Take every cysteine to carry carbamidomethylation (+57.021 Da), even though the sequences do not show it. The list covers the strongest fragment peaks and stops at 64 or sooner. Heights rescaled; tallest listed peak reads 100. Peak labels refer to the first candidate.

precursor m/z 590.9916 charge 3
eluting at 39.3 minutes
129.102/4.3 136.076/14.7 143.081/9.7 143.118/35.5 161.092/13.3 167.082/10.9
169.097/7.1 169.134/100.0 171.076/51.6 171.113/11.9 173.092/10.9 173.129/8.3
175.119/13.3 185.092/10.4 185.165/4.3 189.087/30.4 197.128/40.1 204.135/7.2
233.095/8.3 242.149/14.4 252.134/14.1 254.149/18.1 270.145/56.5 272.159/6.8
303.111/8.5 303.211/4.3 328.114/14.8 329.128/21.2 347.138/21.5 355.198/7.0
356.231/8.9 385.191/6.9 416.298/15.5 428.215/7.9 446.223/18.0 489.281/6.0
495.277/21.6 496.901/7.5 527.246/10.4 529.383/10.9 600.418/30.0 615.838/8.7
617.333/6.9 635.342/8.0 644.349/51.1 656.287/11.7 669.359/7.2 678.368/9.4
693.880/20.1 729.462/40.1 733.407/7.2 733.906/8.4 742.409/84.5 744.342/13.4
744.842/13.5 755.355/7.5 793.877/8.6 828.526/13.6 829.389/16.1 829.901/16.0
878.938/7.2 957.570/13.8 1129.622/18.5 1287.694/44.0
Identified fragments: [(303.211, "y2 +RK"), (416.298, "y3 +I"), (529.383, "y4 +I"), (600.418, "y5 +A"), (729.462, "y6 +E"), (828.526, "y7 +V"), (957.570, "y8 +E"), (1129.622, "y10 +GD"), (615.838, "y11++ +T"), (1287.694, "y12 +G"), (644.349, "y12++"), (693.880, "y13++ +V"), (742.409, "y14++ +P"), (495.277, "y14+++"), (189.087, "b2 +ST"), (129.102, "y1-H2O"), (356.231, "y6-H2O++"), (635.342, "y12-H2O++"), (733.407, "y14-H2O++"), (171.076, "b2-H2O"), (270.145, "b3-H2O"), (161.092, "a2"), (169.134, "int VP-CO"), (197.128, "int VP"), (254.149, "int PVG"), (355.198, "int PVGT"), (527.246, "int PVGTGD"), (733.906, "y14-H2O++ 13C")]
Interpretation: STVPVGTGDEVEAIIRK
Confidence: 99%
Chemical formula: C76H131N21O27; Monoisotopic mass: 1769.9523 Da; Error: +0.4 ppm; Matched intensity: 64%; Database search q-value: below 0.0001; Precursor neutral mass: 1769.953 Da; Stretches of unproven order: S1-T2, G8-D9, R16-K17

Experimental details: This one is from Caulobacter vibrioides. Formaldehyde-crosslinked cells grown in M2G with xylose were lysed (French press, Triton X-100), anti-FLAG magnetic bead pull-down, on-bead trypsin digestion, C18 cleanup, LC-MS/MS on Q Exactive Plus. Experimental condition: strain: NA1000 derivative; material: cells; extract: anti-FLAG co-immunoprecipitation after formaldehyde crosslinking. Proteolysis was carried out with trypsin. The fragmentation method was HCD, and the measurements were made on Q Exactive Plus.